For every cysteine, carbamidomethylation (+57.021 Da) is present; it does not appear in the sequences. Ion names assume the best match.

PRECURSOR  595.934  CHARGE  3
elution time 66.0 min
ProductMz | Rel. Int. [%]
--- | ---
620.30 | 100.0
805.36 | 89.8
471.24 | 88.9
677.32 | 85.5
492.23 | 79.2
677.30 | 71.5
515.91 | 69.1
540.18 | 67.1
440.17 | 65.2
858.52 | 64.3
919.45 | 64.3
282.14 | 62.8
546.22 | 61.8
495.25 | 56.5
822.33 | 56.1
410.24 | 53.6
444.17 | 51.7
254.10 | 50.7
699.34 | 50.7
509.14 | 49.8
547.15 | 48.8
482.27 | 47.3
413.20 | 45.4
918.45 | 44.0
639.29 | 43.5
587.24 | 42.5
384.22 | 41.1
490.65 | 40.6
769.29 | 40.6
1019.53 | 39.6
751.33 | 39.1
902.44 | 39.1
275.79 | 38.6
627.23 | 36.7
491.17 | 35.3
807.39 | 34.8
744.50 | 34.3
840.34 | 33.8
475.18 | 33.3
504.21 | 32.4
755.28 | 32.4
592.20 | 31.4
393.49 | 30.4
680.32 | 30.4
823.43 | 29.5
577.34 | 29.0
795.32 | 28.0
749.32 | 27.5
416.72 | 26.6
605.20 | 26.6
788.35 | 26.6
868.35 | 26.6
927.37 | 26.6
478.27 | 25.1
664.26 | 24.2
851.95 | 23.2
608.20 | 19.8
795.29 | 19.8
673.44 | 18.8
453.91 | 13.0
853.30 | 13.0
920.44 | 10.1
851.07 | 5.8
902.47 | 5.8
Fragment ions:
y3 +WMR	492.23
y4 +Q	620.30
y5 +G	677.32
y6 +Q	805.36
y7 +L	918.45
b4	491.17
b6 +MF	769.29
b7 +V	868.35
y6-NH3	788.35
Putative peptide: IDDM[Oxidation]MFVLQGQWMR (favoured) / IDDMM[Oxidation]FVLQGQWMR (outside chance)
Neutral mass: 1784.780 Da

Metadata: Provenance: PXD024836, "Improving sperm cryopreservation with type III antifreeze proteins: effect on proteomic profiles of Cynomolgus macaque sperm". Digest: trypsin. MS instrument: timsTOF Pro.